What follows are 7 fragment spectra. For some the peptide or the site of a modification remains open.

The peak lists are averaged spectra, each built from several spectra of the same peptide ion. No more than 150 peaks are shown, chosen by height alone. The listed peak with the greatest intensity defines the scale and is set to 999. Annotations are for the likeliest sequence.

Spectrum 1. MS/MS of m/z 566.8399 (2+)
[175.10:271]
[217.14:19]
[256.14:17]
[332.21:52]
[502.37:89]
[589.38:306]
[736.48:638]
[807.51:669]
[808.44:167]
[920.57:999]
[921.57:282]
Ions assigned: 175.10 y1 +R, 502.37 y4 +IVD, 589.38 y5 +S, 736.48 y6 +F, 807.51 y7 +A, 920.57 y8 +I, 808.44 y7 isotope, 921.57 y8 isotope
Sequence: IVIAFSIVDR
Confidence: almost certain, 99%
Close rivals: n/a
Elemental formula: C53H89N13O14 | Bond coverage: 6 of 9

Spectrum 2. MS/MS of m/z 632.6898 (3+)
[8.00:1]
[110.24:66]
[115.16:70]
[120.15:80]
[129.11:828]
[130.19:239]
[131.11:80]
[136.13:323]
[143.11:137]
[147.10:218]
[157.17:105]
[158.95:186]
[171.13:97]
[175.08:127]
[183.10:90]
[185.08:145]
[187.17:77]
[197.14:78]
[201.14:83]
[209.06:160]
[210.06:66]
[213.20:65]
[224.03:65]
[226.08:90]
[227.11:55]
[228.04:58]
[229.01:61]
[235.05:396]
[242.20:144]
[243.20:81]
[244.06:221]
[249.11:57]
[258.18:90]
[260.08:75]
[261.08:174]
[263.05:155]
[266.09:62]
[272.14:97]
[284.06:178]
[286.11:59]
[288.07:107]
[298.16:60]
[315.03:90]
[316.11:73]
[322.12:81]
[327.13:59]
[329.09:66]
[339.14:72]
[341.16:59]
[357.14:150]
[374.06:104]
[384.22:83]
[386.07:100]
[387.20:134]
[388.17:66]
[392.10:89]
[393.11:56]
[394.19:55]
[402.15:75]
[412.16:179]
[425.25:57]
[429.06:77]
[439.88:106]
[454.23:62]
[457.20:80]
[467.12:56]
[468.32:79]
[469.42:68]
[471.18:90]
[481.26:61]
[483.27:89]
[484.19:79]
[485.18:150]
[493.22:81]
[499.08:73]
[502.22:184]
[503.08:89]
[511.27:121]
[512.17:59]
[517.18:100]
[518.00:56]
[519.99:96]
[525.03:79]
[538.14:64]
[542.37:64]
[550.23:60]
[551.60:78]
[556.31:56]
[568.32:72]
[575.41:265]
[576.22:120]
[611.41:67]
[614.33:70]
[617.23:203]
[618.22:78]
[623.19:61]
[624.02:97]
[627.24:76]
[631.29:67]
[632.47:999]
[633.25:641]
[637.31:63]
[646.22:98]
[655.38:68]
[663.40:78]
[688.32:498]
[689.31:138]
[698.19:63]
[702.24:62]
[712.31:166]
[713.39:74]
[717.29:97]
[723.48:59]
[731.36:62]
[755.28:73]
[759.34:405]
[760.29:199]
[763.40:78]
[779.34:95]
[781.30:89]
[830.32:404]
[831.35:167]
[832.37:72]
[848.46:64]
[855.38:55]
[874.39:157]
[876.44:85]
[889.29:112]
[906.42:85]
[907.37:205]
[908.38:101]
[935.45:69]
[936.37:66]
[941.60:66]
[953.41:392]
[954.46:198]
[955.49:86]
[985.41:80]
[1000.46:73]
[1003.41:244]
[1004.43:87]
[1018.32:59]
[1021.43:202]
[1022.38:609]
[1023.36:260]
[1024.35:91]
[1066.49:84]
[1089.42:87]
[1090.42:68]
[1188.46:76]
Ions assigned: 147.10 y1 +K, 261.08 y2 +N, 502.22 y4 +QL, 617.23 y5 +D, 688.32 y6 +A, 759.34 y7 +A, 830.32 y8 +A, 1000.46 y10 +GL, 228.04 b2 +KV, 412.16 b4 +AI, 511.27 b5 +V, 568.32 b6 +G, 655.38 b7 +S, 712.31 b8 +G, 953.41 b11 +PSG, 1066.49 b12 +L, 129.11 y1-H2O, 244.06 y2-NH3, 485.18 y4-NH3, 493.22 b5-H2O, 550.23 b6-H2O, 637.31 b7-H2O, 935.45 b11-H2O, 384.22 a4, 357.14 y3-NH3 or b8^2+, 618.22 y5 isotope, 689.31 y6 isotope, 713.39 b8 isotope, 760.29 y7 isotope, 831.35 y8 isotope, 954.46 b11 isotope
Sequence: KVAIVGSGPSGLAAADQLNK
Confidence: almost certain, 99%
Close rivals: n/a
Elemental formula: C82H142N24O27 | Bond coverage: 15 of 19

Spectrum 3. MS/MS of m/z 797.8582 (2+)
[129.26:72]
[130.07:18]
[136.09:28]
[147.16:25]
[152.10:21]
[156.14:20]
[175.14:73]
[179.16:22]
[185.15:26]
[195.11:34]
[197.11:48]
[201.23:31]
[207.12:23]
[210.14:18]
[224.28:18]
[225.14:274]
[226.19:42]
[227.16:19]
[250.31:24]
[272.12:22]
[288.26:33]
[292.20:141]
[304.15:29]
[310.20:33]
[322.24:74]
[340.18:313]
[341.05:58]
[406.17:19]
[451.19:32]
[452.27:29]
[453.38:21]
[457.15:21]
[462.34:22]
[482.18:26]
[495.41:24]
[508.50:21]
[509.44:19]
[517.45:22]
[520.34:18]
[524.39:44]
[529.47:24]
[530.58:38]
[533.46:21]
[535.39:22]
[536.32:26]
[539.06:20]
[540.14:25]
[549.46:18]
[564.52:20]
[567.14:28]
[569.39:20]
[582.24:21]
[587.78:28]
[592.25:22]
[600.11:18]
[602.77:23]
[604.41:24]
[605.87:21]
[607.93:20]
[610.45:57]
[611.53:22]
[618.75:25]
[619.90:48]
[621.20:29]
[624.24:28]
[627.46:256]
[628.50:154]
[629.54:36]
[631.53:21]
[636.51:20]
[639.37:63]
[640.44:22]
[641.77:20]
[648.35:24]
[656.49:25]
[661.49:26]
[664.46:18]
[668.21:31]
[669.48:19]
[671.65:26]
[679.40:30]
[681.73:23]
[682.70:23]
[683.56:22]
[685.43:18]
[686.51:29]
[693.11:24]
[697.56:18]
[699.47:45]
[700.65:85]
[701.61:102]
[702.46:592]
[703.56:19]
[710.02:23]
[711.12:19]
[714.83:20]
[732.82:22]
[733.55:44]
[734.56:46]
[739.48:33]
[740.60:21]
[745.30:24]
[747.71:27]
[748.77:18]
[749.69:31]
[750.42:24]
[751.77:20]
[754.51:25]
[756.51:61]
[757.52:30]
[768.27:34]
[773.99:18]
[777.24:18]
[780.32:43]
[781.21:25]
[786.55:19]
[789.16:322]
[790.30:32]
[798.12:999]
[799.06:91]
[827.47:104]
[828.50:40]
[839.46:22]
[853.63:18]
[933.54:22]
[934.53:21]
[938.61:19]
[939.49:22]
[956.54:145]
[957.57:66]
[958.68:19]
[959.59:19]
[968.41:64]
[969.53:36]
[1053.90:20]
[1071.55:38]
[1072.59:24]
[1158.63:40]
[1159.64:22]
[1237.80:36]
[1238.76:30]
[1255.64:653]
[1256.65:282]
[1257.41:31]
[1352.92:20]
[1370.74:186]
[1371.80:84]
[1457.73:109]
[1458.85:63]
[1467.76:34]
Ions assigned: 175.14 y1 +R, 288.26 y2 +L, 627.46 y5 +PNQ, 756.51 y6 +E, 827.47 y7 +A, 956.54 y8 +E, 1071.55 y9 +D, 1158.63 y10 +S, 1255.64 y11 +P, 1370.74 y12 +D, 1457.73 y13 +S, 225.14 b2 +HS, 340.18 b3 +D, 639.37 b6 +PSD, 768.27 b7 +E, 839.46 b8 +A, 968.41 b9 +E, 610.45 y5-NH3, 938.61 y8-H2O, 939.49 y8-NH3, 207.12 b2-H2O, 322.24 b3-H2O, 621.20 b6-H2O, 197.11 a2, 789.16 parent-H2O^2+, 611.53 y5-NH3 isotope, 640.44 b6 isotope, 757.52 y6 isotope, 828.50 y7 isotope, 957.57 y8 isotope, 969.53 b9 isotope, 1072.59 y9 isotope, 1159.64 y10 isotope, 1256.65 y11 isotope, 1371.80 y12 isotope, 1458.85 y13 isotope
Sequence: HSDPSDEAEPNQLR
Confidence: almost certain, 99%
Close rivals: n/a
Elemental formula: C64H99N21O27 | Bond coverage: 11 of 13

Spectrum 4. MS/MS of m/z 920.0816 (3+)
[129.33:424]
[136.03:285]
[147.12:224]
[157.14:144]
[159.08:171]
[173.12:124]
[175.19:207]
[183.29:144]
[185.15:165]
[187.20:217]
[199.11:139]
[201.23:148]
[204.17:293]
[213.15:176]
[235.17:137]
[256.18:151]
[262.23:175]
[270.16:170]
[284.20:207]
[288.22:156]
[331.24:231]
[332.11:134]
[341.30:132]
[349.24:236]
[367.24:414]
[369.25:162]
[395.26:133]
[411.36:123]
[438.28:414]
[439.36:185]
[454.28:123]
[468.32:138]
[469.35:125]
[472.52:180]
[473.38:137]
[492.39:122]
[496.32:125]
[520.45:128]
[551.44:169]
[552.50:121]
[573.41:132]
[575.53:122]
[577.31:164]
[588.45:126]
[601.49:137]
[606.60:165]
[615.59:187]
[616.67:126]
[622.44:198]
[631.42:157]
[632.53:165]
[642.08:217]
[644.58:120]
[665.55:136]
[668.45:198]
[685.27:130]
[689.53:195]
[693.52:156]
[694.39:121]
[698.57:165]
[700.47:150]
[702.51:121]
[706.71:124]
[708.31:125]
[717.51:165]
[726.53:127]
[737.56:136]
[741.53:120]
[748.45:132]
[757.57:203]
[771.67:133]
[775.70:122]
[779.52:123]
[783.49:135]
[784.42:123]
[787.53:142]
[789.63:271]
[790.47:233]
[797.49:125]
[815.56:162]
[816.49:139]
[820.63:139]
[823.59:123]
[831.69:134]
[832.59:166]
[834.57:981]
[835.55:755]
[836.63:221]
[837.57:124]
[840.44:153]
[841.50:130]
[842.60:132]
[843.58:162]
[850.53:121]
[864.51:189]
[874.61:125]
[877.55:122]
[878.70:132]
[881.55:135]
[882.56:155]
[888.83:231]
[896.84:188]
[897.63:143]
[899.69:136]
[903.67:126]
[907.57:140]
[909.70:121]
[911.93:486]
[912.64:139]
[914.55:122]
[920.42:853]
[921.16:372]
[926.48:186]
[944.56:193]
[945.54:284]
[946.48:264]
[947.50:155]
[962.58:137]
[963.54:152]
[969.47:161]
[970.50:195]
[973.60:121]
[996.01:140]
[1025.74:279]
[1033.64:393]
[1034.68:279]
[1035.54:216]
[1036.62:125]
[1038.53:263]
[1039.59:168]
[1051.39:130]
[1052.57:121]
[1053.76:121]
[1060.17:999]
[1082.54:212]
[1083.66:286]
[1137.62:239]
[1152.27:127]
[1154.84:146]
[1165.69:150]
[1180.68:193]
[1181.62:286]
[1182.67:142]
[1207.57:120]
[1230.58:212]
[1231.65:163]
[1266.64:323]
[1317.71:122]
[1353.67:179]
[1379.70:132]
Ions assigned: 147.12 y1 +K, 204.17 y2 +G, 367.24 y3 +Y, 438.28 y4 +A, 551.44 y5 +L, 622.44 y6 +A, 834.57 y8 +PD, 962.58 y9 +Q, 1033.64 y10 +A, 1180.68 y11 +F, 288.22 b3 +GET, 840.44 b8, 969.47 b9 +E, 1082.54 b10 +L, 349.24 y3-H2O, 944.56 y9-H2O, 945.54 y9-NH3, 270.16 b3-H2O, 1060.17 b19-H2O^2+, 159.08 a2, 369.25 b4-H2O or y7^2+, 136.03 imm. Y, 1034.68 y10 isotope
Sequence: GETVSNHDELM[Oxidation]SN[Deamidated]FFAQPDALAYGK
Confidence: more likely than not, 75%
Close rivals: GETVSN[Deamidated]HDELM[Oxidation]SNFFAQPDALAYGK - less likely, 15%; GETVSNHDELM[Oxidation]SNFFAQ[Deamidated]PDALAYGK - less likely, 5%
Positional isomers that this scan does not fully resolve.
Protein's organism: Zea mays

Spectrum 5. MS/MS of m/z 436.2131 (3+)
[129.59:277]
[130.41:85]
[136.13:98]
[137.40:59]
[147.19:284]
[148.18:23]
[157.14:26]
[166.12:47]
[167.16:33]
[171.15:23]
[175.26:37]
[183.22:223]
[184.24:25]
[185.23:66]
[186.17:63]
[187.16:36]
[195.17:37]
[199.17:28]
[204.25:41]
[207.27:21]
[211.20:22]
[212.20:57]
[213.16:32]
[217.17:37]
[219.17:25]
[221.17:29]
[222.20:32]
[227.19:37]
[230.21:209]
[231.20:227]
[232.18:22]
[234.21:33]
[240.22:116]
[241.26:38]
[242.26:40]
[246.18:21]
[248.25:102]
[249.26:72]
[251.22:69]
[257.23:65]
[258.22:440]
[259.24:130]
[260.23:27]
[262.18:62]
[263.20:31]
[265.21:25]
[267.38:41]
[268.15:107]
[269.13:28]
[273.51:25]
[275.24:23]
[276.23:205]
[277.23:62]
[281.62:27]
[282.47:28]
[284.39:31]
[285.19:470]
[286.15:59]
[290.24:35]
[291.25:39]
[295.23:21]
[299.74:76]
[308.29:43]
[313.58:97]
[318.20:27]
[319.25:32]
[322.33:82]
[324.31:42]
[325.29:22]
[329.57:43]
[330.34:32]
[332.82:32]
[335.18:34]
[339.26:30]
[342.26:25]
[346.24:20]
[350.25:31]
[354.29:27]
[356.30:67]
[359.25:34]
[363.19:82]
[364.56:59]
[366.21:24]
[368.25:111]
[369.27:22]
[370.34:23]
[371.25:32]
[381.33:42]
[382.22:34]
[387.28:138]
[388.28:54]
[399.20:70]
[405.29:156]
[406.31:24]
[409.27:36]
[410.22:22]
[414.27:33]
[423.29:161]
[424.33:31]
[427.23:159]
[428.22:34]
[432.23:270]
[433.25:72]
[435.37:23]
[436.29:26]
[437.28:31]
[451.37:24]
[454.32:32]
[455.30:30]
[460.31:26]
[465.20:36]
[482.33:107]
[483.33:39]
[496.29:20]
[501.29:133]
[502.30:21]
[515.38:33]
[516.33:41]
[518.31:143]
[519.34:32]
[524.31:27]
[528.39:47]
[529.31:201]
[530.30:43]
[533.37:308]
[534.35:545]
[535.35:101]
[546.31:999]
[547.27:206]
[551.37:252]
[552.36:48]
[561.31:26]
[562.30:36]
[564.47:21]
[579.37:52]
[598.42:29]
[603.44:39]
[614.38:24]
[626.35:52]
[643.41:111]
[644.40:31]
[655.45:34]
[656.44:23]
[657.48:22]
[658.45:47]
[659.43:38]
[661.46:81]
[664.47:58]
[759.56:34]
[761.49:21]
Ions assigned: 147.19 y1 +K, 276.23 y2 +E, 423.29 y3 +F, 551.37 y4 +Q, 664.47 y5 +I, 761.49 y6 +P, 285.19 b2 +FH, 432.23 b3 +M[Oxidation], 546.31 b4 +N, 643.41 b5 +P, 322.33 b5^2+, 258.22 y2-H2O, 405.29 y3-H2O, 533.37 y4-H2O, 534.35 y4-NH3, 529.31 b4-NH3, 518.31 a4, 424.33 y3 isotope, 433.25 b3 isotope, 530.30 b4-NH3 isotope, 535.35 y4-NH3 isotope, 547.27 b4 isotope, 552.36 y4 isotope, 644.40 b5 isotope
Sequence: FHM[Oxidation]NPIQFEK
Confidence: almost certain, 99%
Close rivals: n/a
Elemental formula: C60H87N15O16S | Bond coverage: 8 of 9

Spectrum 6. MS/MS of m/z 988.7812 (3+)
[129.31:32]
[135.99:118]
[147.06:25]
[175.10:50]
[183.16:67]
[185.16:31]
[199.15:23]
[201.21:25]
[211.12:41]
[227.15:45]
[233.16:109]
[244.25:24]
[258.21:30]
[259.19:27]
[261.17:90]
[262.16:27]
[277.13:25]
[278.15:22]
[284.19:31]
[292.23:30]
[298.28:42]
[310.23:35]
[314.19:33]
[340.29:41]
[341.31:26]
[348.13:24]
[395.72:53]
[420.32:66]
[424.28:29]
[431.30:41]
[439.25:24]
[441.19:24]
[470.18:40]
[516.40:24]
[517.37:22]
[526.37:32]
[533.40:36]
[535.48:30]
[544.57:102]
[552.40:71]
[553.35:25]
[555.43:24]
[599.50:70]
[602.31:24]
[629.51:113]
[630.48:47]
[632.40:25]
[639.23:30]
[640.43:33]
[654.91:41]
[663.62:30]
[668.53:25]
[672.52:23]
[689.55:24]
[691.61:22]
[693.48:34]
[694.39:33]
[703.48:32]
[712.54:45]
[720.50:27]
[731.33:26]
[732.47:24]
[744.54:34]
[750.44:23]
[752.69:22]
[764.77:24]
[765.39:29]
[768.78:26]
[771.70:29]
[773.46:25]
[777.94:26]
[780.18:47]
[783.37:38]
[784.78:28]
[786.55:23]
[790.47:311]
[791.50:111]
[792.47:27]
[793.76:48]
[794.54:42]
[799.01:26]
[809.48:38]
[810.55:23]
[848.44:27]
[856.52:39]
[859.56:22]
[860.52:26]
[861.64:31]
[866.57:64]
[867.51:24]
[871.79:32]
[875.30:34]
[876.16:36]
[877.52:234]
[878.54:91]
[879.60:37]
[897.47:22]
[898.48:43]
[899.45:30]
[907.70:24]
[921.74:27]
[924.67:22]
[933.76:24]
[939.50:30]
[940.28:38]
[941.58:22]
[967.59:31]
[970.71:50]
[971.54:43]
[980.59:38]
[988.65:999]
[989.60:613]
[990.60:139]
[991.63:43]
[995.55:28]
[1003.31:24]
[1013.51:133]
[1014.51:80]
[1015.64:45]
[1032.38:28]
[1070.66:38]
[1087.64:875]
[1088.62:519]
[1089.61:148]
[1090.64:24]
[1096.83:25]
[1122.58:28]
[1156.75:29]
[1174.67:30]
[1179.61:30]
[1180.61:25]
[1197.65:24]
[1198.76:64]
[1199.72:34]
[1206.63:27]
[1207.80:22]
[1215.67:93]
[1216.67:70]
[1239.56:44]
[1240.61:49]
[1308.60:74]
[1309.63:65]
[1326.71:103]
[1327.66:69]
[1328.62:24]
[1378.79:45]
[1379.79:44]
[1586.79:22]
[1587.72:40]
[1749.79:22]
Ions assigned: 420.32 y4, 533.40 y5 +I, 693.48 y6 +C[Carbamidomethyl], 790.47 y7 +P, 877.52 y8 +S, 1087.64 y10 +PL, 544.57 y10^2+, 1215.67 y11 +Q, 1378.79 y12 +Y, 431.30 b4, 898.48 b8, 1013.51 b9 +D, 1239.56 b11 +PE, 1326.71 b12 +S, 1586.79 b14 +PY, 1749.79 b15 +Y, 773.46 y7-NH3, 860.52 y8-NH3, 1070.66 y10-NH3, 1197.65 y11-H2O, 284.19 b3-H2O, 526.37 b5-H2O, 1308.60 b12-H2O, 135.99 imm. Y, 791.50 y7 isotope, 878.54 y8 isotope, 899.45 b8 isotope, 1014.51 b9 isotope, 1088.62 y10 isotope, 1309.63 b12-H2O isotope, 1327.66 b12 isotope, 1379.79 y12 isotope
Sequence: FGPELC[Carbamidomethyl]GHDPESPYYQPLSPC[Carbamidomethyl]ISGTR
Confidence: almost certain, 99%
Close rivals: n/a
Elemental formula: C130H190N34O42S2 | Bond coverage: 13 of 25

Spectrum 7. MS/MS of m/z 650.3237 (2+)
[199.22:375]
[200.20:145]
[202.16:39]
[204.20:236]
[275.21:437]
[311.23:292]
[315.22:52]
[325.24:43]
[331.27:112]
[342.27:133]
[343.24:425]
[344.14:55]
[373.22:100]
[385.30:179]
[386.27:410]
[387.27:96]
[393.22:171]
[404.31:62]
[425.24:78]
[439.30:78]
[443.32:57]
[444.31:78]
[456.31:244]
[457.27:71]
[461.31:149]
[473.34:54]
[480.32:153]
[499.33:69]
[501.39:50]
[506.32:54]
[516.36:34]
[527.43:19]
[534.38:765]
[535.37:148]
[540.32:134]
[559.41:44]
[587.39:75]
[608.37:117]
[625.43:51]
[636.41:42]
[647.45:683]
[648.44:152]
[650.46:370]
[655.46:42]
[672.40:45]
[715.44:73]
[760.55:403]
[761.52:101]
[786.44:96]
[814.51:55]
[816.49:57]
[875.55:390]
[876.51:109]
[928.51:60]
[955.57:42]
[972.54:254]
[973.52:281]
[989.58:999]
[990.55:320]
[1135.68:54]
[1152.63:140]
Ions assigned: 204.20 y2 +GK, 275.21 y3 +A, 534.38 y5 +MQ, 647.45 y6 +L, 760.55 y7 +L, 875.55 y8 +D, 989.58 y9 +N, 1152.63 y10 +Y, 311.23 b2 +FY, 425.24 b3 +N, 540.32 b4 +D, 385.30 y4-H2O, 386.27 y4-NH3, 516.36 y5-H2O, 972.54 y9-NH3, 636.41 b5-NH3, 625.43 a5, 387.27 y4-NH3 isotope, 535.37 y5 isotope, 648.44 y6 isotope, 761.52 y7 isotope, 876.51 y8 isotope, 990.55 y9 isotope
Sequence: FYNDLLMQAGK
Confidence: almost certain, 99%
Close rivals: n/a
Elemental formula: C59H90N14O17S | Bond coverage: 8 of 10

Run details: The material is from Zea mays. Fragment ions were generated by HCD. Fragment m/z values are accurate only to about 0.5.